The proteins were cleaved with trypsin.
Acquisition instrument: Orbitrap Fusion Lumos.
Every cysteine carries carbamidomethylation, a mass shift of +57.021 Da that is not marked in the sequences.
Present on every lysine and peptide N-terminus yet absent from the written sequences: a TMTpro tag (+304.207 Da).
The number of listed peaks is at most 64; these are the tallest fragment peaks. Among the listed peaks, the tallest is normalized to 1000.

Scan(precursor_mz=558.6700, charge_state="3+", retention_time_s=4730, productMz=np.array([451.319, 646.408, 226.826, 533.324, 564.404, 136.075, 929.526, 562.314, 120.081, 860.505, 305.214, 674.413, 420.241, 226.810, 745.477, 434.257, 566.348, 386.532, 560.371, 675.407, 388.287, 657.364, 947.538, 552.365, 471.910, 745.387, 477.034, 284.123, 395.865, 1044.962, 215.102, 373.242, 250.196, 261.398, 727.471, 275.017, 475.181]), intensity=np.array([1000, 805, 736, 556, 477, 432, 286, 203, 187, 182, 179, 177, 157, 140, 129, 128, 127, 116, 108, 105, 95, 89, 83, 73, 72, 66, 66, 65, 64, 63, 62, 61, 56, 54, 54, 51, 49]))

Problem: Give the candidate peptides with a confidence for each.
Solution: DLIVDSYIK
Posterior probability: 99%

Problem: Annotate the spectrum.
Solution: 136.075 imm(Y), 215.102 internal VD, 305.214 cleaved tag, 420.241 b1, 451.319 y1, 533.324 b2, 564.404 y2, 646.408 b3, 727.471 y3, 745.477 b4, 860.505 b5, 929.526 y5, 947.538 b6

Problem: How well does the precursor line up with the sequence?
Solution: Calculation gives m/z 558.6705, hence an error of -0.9 ppm.

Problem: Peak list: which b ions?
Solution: b1, b2, b3, b4, b5 and b6.